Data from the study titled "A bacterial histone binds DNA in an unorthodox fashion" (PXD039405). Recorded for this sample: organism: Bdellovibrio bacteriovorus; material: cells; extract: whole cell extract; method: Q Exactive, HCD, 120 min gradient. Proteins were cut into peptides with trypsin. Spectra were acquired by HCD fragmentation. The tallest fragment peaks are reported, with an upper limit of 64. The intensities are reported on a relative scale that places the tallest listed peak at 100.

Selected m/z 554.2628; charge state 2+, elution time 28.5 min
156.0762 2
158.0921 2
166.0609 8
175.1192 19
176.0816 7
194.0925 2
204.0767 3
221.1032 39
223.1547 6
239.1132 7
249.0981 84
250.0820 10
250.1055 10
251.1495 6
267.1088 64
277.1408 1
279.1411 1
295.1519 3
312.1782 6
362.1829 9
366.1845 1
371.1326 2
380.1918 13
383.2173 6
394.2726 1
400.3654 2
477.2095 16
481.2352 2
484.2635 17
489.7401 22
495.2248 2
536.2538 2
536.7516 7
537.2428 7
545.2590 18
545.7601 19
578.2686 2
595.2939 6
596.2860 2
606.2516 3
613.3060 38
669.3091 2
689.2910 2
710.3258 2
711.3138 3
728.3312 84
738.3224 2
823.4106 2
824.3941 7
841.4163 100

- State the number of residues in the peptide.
  9 residues long.

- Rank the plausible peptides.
  EHLDETAHR [confident]

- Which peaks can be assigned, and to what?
  y1-NH3 158.0921
y1 175.1192
int(HL-CO) 223.1547
a2 239.1132
b2-H2O 249.0981
int(HL) 251.1495
b2 267.1088
y2-NH3 295.1519
y2 312.1782
b3-H2O 362.1829
y3-NH3 366.1845
b3 380.1918
y3 383.2173
b4-H2O 477.2095
y4 484.2635
y8^2 489.7401
b4 495.2248
precursor-H2O^2 545.2590
precursor-H2O^2 isotope 545.7601
y5-H2O 595.2939
b5-H2O 606.2516
y5 613.3060
y6-H2O 710.3258
y6 728.3312
y7-H2O 823.4106
y7-NH3 824.3941
y7 841.4163

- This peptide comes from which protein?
  Glutamine--tRNA ligase (glnS, Q6MN89, Bdellovibrio bacteriovorus), residues 343 to 351.

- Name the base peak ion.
  m/z 841.4163 is assigned as y7, that is, the last 7 residues (LDETAHR), charge 1+.

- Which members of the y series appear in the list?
  y1, y2, y3, y4, y5, y6, y7 and y8.